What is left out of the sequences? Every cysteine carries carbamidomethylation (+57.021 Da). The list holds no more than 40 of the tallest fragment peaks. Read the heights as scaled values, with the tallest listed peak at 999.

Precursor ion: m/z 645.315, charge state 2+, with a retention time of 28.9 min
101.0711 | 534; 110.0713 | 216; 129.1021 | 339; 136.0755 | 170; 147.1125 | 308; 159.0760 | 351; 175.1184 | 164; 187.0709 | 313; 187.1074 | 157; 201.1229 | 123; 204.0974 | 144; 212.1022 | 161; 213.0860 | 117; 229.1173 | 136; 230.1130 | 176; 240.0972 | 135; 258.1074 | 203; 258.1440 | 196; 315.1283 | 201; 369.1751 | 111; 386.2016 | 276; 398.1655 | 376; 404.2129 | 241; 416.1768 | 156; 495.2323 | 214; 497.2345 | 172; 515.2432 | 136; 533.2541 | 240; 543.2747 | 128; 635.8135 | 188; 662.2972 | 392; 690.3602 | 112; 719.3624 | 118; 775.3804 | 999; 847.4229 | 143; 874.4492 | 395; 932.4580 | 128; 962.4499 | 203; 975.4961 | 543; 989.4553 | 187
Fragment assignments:
mz,ion
147.11,y1 +K
404.21,y3 +QE
533.25,y4 +E
662.30,y5 +E
775.38,y6 +I
874.45,y7 +V
975.50,y8 +T
187.07,b2 +DA
315.13,b3 +Q
416.18,b4 +T
515.24,b5 +V
129.10,y1-H2O
258.14,y2-H2O
386.20,y3-H2O
543.27,y9-H2O(2+)
398.17,b4-H2O
497.23,b5-H2O
159.08,a2
201.12,internal-TV
212.10,internal-QT-H2O
230.11,internal-QT
240.10,internal-EQ-H2O
258.11,internal-EQ
101.07,Imm-Q
Candidate: DAQTVIEEQEK
Certainty: 0.99
PTMs: none | Molecular formula: C53H88N14O23 | Explained intensity: 74% | Backbone bonds with an ion: 8 of 10

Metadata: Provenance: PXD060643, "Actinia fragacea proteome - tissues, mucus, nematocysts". Taxon: Actinia fragacea. Conditions of this sample: material: nematocysts; extract: SDT buffer protein extract, trypsin digest. Proteins were subjected to digestion with trypsin. Which instrument? Q Exactive HF.